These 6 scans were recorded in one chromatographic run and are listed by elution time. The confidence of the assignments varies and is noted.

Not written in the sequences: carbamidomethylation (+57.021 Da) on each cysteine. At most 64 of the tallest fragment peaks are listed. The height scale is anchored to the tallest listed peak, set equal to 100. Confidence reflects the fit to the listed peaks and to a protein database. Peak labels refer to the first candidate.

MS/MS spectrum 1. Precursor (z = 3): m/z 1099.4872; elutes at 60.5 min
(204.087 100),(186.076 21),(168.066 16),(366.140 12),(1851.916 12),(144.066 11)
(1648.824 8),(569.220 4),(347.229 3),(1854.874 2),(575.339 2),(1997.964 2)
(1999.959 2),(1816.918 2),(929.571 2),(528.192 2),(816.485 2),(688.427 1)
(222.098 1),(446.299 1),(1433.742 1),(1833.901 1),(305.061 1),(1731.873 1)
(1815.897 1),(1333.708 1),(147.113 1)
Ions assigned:
ion	m/z
oxonium HexNAc	204.087
oxonium HexNAc-H2O	186.076
oxonium HexNAc-2H2O	168.066
oxonium HexHexNAc	366.140
Y1	1851.916
oxonium HexNAc fragment	144.066
Y0	1648.824
y3	347.229
y5	575.339
Y1+Fuc	1997.964
y8	929.571
oxonium Hex2HexNAc	528.192
y7	816.485
y6	688.427
y4	446.299
y12	1433.742
y1	147.113
Rank 1: N(HexNAc5Hex3Fuc1)TTCQDLQIEVTVK
Confidence: high
Mods: an N-glycan of composition HexNAc5Hex3Fuc1 on N1
Precursor error: +3.9 ppm
Bonds covered: 8 of 13
Order not fixed by the main ion series: N1-T2, T3-D6, T12-V13

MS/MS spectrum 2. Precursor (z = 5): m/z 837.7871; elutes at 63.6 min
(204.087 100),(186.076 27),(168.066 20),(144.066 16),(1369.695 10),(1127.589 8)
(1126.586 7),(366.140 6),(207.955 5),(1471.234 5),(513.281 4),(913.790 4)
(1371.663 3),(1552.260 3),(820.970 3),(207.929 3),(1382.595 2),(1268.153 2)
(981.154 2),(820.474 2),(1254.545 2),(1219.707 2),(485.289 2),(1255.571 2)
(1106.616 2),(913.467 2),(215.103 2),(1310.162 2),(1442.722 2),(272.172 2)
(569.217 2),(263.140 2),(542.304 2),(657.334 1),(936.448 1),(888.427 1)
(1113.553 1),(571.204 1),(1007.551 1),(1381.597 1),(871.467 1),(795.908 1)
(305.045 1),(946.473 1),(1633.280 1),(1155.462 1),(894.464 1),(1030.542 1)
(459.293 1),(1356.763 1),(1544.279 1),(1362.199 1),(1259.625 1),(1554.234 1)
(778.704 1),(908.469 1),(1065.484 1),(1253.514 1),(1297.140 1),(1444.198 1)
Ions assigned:
ion	m/z
oxonium HexNAc	204.087
oxonium HexNAc-H2O	186.076
oxonium HexNAc-2H2O	168.066
oxonium HexNAc fragment	144.066
Y1 2+	1369.695
oxonium HexHexNAc	366.140
Y2 2+	1471.234
b4	513.281
Y3 2+	1552.260
Y0 2+	1268.153
Y2 3+	981.154
b10	1219.707
a4	485.289
b9	1106.616
Y1 3+	913.467
Y1+Fuc 2+	1442.722
b2	263.140
y8	936.448
b8	1007.551
Y4 2+	1633.280
b7	894.464
y4	459.293
b11	1356.763
y9	1065.484
Rank 1: VYIHPFHLVIHN(HexNAc5Hex3Fuc1)ESTCEQLAK picked at isotope +2
Confidence: high
Mods: an N-glycan of composition HexNAc5Hex3Fuc1 on N12
Bonds covered: 10 of 20
Order not fixed by the main ion series: V1-Y2, I3-H4, P5-H7, S14-E17, Q18-K21

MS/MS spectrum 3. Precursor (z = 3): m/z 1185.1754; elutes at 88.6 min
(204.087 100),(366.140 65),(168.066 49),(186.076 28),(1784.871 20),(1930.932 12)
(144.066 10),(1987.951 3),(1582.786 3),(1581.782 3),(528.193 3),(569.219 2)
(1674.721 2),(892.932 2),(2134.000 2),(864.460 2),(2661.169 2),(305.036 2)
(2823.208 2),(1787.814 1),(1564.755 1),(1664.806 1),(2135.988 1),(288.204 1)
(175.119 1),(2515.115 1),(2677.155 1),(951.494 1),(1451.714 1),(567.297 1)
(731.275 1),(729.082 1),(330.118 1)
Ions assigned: no assignments
Rank 1: not identified

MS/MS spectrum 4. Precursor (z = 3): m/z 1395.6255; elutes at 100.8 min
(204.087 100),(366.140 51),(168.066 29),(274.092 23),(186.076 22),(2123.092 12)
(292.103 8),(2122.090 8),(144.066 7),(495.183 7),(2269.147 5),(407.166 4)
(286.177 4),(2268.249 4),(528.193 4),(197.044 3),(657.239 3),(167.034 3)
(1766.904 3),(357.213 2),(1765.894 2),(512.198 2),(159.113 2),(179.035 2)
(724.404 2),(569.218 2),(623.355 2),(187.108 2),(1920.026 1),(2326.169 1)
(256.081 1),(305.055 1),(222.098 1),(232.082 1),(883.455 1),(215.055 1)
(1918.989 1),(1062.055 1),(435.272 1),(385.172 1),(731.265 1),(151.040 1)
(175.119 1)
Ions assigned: no assignments
Rank 1: not identified

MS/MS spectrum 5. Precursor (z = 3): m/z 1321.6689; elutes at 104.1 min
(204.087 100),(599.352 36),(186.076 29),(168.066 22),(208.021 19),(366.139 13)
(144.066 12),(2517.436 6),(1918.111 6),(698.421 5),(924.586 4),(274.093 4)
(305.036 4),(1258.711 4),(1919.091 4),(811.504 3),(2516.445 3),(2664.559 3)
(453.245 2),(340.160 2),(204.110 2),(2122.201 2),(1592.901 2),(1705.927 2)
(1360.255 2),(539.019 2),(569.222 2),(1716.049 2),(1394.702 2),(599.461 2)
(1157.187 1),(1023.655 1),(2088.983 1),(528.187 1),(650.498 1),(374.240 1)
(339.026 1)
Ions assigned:
ion	m/z
oxonium HexNAc	204.087
y5	599.352
oxonium HexNAc-H2O	186.076
oxonium HexNAc-2H2O	168.066
oxonium HexHexNAc	366.139
oxonium HexNAc fragment	144.066
Y1 isotope	2517.436
y6	698.421
y8	924.586
y7	811.504
Y1	2516.445
int PQNL	453.245
int PQN	340.160
Y2 2+	1360.255
Y0 2+	1157.187
y9	1023.655
oxonium Hex2HexNAc	528.187
y3	374.240
Rank 1: VGQLQLSHNLSLVILVPQNLK with an N-glycan of about 1648 Da, composition not settled, taking the precursor as the M+2 isotope peak
Confidence: high

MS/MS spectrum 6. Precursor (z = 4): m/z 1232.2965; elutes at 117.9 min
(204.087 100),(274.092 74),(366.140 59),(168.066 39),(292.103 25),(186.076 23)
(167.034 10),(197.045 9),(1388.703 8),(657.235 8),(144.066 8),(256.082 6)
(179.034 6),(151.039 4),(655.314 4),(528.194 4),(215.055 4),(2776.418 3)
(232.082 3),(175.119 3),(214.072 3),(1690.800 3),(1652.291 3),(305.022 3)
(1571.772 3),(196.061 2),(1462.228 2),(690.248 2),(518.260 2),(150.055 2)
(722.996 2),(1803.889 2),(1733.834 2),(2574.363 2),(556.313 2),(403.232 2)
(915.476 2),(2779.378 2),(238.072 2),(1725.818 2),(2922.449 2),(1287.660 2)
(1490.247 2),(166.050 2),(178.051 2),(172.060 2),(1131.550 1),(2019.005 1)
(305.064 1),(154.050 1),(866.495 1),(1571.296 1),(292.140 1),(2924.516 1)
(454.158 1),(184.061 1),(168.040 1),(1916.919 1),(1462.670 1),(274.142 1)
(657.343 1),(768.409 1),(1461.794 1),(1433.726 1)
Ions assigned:
ion	m/z
oxonium HexNAc	204.087
oxonium NeuAc-H2O	274.092
oxonium HexHexNAc	366.140
oxonium HexNAc-2H2O	168.066
oxonium NeuAc	292.103
oxonium HexNAc-H2O	186.076
Y1 2+	1388.703
oxonium HexHexNAcNeuAc	657.235
oxonium HexNAc fragment	144.066
y5	655.314
oxonium Hex2HexNAc	528.194
Y1	2776.418
y1	175.119
y14	1690.800
Y4 2+	1652.291
y4	518.260
y15	1803.889
b5	556.313
y3	403.232
y7	915.476
Y1+Fuc	2922.449
Y2 2+	1490.247
y9	1131.550
y6	768.409
Rank 1: VTQN(HexNAc4Hex5Fuc1NeuAc2)LTLIEESLTSEFIHDIDR picked at isotope +2
Confidence: high
Mods: an N-glycan of composition HexNAc4Hex5Fuc1NeuAc2 on N4
Bonds covered: 10 of 21
Order not fixed by the main ion series: V1-L5, T6-L7, E9-T13, S14-E15, I20-D21

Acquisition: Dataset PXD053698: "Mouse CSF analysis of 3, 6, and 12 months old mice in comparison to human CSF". Species in the dataset: Homo sapiens and Mus musculus. The study develops an improved cisterna magna sampling method that yields larger volumes of blood-free cerebrospinal fluid from individual mice. Mouse CSF from wild-type mice at 3, 6 and 12 months, including repeated sampling of the same mice, was profiled by label-free proteomics and compared with human CSF from subjects without neurological disease. 5 µl CSF digested with LysC/trypsin in deoxycholate buffer, reduced/alkylated, STAGE-tip C18 desalted; nanoLC C18 30 cm column, 200 min gradient, Q Exactive top-10 data-dependent acquisition, label-free quantification. Conditions of this sample: clinical group: no history of neurological disease; material: cerebrospinal fluid. The enzyme used for digestion was trypsin. The mass spectrometer used was Q Exactive, with HCD as the fragmentation method.